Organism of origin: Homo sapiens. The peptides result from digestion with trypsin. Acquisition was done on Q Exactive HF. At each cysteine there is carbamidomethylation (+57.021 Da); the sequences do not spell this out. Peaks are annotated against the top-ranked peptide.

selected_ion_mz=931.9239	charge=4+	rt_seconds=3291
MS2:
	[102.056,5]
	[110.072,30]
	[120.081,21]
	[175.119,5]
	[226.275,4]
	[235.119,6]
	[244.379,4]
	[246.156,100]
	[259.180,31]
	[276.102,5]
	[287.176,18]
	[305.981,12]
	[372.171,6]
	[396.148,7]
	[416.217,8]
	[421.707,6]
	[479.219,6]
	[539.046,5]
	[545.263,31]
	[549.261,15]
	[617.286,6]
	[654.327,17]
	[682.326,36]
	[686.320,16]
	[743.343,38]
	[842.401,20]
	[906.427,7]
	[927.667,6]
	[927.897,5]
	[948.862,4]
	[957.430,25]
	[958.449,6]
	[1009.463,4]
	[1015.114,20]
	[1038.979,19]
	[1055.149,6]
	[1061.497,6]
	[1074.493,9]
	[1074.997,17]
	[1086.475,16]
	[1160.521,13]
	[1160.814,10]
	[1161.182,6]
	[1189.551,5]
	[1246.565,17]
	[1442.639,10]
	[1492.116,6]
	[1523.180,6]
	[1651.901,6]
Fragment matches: 175.119 y1 +R; 246.156 y2 +A; 549.261 y5 +STD; 686.320 y6 +H; 743.343 y7 +G; 372.171 y7^2; 842.401 y8 +V; 421.707 y8^2; 957.430 y9 +D; 479.219 y9^2; 1086.475 y10 +E; 617.286 y11^2 +F; 1015.114 y29^3; 287.176 b2 +[+26.0157]-FL; 416.217 b3 +E; 545.263 b4 +E; 682.326 b5 +H; 1038.979 b19^2; 1074.493 b20^2 +A; 1189.551 b22^2 +TE; 1246.565 b23^2 +N; 1160.521 b32^3; 259.180 a2; 654.327 a5; 927.667 p-NH3^4; 235.119 int(HP); 396.148 int(EEH); 102.056 immonium E; 110.072 immonium H; 120.081 immonium F; 1074.997 b20^2 iso1
Sequence: [+26.0157]-FLEEHPGGEEVLREQAGGDATENFEDVGHSTDAR, probability 40% or another sequence or form, probability 60%
Precursor neutral mass: 3723.666 Da